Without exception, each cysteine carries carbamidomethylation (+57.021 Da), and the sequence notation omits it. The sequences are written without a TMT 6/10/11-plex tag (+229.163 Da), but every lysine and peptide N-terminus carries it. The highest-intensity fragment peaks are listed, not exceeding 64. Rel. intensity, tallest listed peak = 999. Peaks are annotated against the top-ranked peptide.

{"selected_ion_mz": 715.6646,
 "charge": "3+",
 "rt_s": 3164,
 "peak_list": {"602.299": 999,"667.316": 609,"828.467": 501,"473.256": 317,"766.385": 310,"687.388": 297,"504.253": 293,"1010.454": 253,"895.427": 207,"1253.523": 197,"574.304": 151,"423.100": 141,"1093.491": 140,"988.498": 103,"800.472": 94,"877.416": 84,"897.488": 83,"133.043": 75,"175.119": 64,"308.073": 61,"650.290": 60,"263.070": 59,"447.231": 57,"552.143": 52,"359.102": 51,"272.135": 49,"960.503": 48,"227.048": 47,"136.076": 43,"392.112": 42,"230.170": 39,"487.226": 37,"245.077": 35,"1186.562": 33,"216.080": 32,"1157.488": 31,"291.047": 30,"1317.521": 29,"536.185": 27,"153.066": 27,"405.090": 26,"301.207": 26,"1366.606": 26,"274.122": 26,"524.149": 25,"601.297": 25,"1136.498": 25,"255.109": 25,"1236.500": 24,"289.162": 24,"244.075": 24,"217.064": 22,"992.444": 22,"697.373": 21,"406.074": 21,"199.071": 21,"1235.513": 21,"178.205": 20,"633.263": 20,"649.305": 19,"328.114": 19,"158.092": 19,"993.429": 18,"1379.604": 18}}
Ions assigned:
  175.119 y1 +R
  289.162 y2 +N
  447.231 y4 +GT
  504.253 y5 +G
  667.316 y6 +Y
  766.385 y7 +V
  895.427 y8 +E
  1010.454 y9 +D
  1157.488 y10 +M(+15.99)
  1317.521 y11 +C
  301.207 b1 +A
  473.256 b3 +GD
  602.299 b4 +E
  828.467 b6 +II
  988.498 b7 +C
  1379.604 b10 +M(+15.99)DE
  158.092 y1-NH3
  272.135 y2-NH3
  487.226 y5-NH3
  649.305 y6-H2O
  650.290 y6-NH3
  877.416 y8-H2O
  992.444 y9-H2O
  993.429 y9-NH3
  1093.491 y10-CH4SO
  1253.523 y11-CH4SO
  1366.606 y12-CH4SO
  697.373 b5-H2O
  1186.562 b9-CH4SO
  574.304 a4
  800.472 a6
  960.503 a7
  245.077 int. DE
  263.070 int. M(+15.99)D
  274.122 int. IC
  308.073 int. CM(+15.99)
  392.112 int. M(+15.99)DE
  423.100 int. CM(+15.99)D
  536.185 int. ICM(+15.99)D
  552.143 int. CM(+15.99)DE
  133.043 immonium C(cam)
  136.076 immonium Y
  230.170 tag ion
Best hit: AGDEIICM(+15.99)DEVYGGTNR
ID confidence: high, 99%
Formula: C85[13C]4H142N23[15N]O33S2; Precursor error: +0.1 ppm; Intensity explained: 86%; Bond coverage: 13 of 16; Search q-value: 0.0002; Protein match: Cystathionine gamma-lyase (Cth, Q8VCN5); Protein positions: 102-118; Residues the ladder does not order: G2-D3, G14-T15

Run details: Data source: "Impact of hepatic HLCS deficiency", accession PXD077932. The sample analysed here came from Mus musculus. Conditions of this sample: run type: fraction series; material: liver; genotype: Hlcs floxed; time: 24 h fasted; tmt mix: eGFP-injected control and iCre-injected Hlcs liver knockout; fraction: 6. Enzyme: trypsin. The instrument in this experiment was Orbitrap Fusion Lumos; ions were fragmented by HCD.